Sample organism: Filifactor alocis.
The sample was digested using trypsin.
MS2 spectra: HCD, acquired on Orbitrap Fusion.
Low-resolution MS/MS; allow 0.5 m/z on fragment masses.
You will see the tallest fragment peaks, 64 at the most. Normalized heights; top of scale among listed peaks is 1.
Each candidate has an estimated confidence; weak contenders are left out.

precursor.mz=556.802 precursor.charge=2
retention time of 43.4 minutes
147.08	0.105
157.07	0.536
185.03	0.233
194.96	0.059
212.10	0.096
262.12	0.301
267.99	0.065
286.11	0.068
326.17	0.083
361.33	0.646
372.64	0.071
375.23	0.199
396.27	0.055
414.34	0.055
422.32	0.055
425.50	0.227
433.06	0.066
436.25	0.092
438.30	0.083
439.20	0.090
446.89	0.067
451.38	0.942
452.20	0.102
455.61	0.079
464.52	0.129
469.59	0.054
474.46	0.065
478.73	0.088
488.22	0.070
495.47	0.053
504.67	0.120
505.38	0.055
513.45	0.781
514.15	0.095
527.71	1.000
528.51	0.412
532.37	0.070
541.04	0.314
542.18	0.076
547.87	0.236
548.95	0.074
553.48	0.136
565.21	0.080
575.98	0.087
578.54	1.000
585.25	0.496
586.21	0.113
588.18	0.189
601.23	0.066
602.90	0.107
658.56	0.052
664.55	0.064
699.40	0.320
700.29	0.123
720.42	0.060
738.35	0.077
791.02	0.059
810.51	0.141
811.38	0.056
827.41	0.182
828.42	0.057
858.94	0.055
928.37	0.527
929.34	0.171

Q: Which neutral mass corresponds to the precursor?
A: Mass (neutral) 1111.589 Da, computed as (m/z − 1.00728) × 2.

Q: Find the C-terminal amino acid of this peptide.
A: Lysine, symbol K.

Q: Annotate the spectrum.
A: 147.08 y1+ +K | 262.12 y2+ +D | 375.23 y3+ +L | 488.22 y4+ +L | 585.25 y5+ +P | 699.40 y6+ +N | 827.41 y7+ +Q | 928.37 y8+ +T | 513.45 y9++ +P | 185.03 b2+ +SP | 286.11 b3+ +T | 738.35 b7+ | 396.27 b4-H2O+ | 720.42 b7-H2O+ | 157.07 a2+ | 547.87 precursor-H2O++ | 586.21 y5+ isotope | 700.29 y6+ isotope | 828.42 y7+ isotope | 929.34 y8+ isotope

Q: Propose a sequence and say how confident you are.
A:
* SPTQNPLLDK [almost certain]

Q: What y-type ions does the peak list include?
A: y1, y2, y3, y4, y5, y6, y7, y8 and y9.

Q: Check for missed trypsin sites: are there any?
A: Count: 0.

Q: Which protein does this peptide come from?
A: 4Fe-4S binding domain protein (HMPREF0389_01130, D6GSP3), residues 489 to 498.

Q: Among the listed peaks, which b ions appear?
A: b2, b3 and b7.